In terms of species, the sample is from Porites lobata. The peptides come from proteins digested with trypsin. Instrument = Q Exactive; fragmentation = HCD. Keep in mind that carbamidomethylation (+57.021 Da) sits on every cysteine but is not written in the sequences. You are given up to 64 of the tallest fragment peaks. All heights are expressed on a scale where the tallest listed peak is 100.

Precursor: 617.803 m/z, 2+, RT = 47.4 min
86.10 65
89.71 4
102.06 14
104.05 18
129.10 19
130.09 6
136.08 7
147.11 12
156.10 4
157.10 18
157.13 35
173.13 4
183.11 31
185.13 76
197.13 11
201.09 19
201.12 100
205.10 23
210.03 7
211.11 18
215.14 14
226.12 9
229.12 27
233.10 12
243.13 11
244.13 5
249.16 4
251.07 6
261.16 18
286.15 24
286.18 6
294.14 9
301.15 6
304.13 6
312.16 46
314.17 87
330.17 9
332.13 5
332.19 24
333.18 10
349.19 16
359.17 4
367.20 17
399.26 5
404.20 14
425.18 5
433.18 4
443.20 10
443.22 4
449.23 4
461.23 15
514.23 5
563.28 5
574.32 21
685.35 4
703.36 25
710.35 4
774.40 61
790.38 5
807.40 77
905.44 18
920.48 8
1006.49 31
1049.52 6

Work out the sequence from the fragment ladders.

The precursor ion at m/z 617.803 carries charge 2+, so its neutral mass is 1233.591 Da.

y ladder as read from the C-terminus, with water plus a proton (19.018) as the base:
y1 147.11: +128.09 = K
y2 261.16: +114.05 = N
y3 332.19: +71.03 = A
y4 461.23: +129.04 = E
y5 574.32: +113.09 = L/I
y6 703.36: +129.04 = E
y7 774.40: +71.04 = A
y8 905.44: +131.04 = M
y9 1006.49: +101.05 = T
From: last y ion; to: whole peptide (MH+); difference: 228.11 = possibly D + L/I, or E + V, or M + P (order not shown)

The b-ion series, read from the N-terminus, with a start of 1.007 (one proton):
b2 229.12: +228.11 = possibly D + L/I, or E + V, or M + P (order not shown)
b3 330.17: +101.05 = T

Combined: <228.11>TMAELEANK. These steps give only the mass of each gap. L stands for leucine or isoleucine, which have the same mass.

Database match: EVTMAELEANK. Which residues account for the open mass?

228.11 Da is EV, whose residues add up to 228.111.
Calculated mass 1233.591 Da; observed 1233.591 Da.

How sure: 99%
Fragment matches:
y1	147.11
y2	261.16
y3	332.19
y4	461.23
y5	574.32
y6	703.36
y7	774.40
y8	905.44
y9	1006.49
b2	229.12
b3	330.17
y1-H2O	129.10
y1-NH3	130.09
y2-NH3	244.13
y4-H2O	443.22
y6-H2O	685.35
b2-H2O	211.11
b3-H2O	312.16
b4-H2O	443.20
b5-H2O	514.23
a1	102.06
a2	201.12
int(AE)	201.09
int(TM-CO)	205.10
int(EL-CO)	215.14
int(TM)	233.10
int(EL)	243.13
int(TMA)	304.13
int(MAE)	332.13
int(TMAE)	433.18
imm. L/I	86.10
imm. M	104.05
Probable co-eluting peptide: IAEIPFNSTNK (2+), giving b2 185.13, b3 314.17, y4 449.23, y5 563.28, y6 710.35, y7 807.40, y8 920.48, y9 1049.52